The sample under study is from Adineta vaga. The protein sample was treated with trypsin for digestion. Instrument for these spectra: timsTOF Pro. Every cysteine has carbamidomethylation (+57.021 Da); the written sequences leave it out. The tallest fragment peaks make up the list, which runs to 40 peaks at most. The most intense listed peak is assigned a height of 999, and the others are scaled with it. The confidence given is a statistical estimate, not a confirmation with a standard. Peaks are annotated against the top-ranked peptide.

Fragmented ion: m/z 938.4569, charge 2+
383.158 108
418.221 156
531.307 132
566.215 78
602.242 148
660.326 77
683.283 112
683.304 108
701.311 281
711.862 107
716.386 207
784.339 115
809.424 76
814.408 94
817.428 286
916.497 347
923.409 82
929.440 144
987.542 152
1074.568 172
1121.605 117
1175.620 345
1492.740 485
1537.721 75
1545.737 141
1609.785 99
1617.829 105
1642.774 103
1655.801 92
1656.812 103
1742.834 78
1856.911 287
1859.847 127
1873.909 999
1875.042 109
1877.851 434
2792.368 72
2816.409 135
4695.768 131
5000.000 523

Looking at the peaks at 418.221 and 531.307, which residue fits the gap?
Observed 113.086, residue mass 113.084, matched to leucine or isoleucine (L/I).

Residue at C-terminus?
Residue: arginine (R).

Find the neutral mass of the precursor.
Using (m/z − 1.00728) × 2, the mass is 1874.899 Da.

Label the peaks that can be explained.
418.22  y3
531.31  y4
716.39  y6
817.43  y7
916.50  y8
987.54  y9
1074.57  y10
1175.62  y11
1617.83  y15
809.42  y15 2+
602.24  b5
701.31  b6
683.30  b6-H2O
784.34  b7-H2O

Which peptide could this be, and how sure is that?
EEQTNVTSAVTGQIGWR
Reliability: fairly high, 90%

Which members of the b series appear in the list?
b5 and b6.